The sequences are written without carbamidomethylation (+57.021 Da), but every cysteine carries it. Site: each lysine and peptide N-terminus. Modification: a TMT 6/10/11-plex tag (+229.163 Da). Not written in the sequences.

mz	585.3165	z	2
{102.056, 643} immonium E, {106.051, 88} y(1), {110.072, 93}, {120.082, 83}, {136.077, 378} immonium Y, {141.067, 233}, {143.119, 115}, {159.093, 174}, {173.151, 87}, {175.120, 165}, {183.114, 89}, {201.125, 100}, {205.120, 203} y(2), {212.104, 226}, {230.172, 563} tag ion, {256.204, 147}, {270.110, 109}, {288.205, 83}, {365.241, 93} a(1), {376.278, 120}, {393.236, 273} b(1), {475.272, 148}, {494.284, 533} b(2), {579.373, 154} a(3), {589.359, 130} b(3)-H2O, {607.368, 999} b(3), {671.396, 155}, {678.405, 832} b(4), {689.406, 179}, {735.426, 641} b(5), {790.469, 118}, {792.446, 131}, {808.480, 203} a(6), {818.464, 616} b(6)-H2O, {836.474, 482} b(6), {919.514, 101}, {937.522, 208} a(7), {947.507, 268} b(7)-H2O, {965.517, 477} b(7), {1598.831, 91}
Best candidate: YTLAGTEVS
Certainty: 99%
PTMs: only the fixed ones; Elemental formula: C49[13C]4H85N10[15N]O18; Calculated mass: 1168.6179 Da; Mass error: +0.5 ppm; Explained intensity: 74%; Bonds covered: 8 of 8; Protein: ATP synthase subunit beta (atpD, Q0K5M7); Protein positions: 254-262; Taxon: Cupriavidus necator; Measured neutral mass: 1168.618 Da; Cleavage: one end was not made by the enzyme; Order not shown by the fragments: none

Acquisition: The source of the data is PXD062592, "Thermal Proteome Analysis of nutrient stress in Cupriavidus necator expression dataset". The analysed material came from Cupriavidus necator H16. Sample details: strain: H16; material: cells. enzyme=trypsin. Measurements were performed with Q Exactive as the instrument. Fragment peaks have been charge-reduced to 1+ wherever their charge could be determined.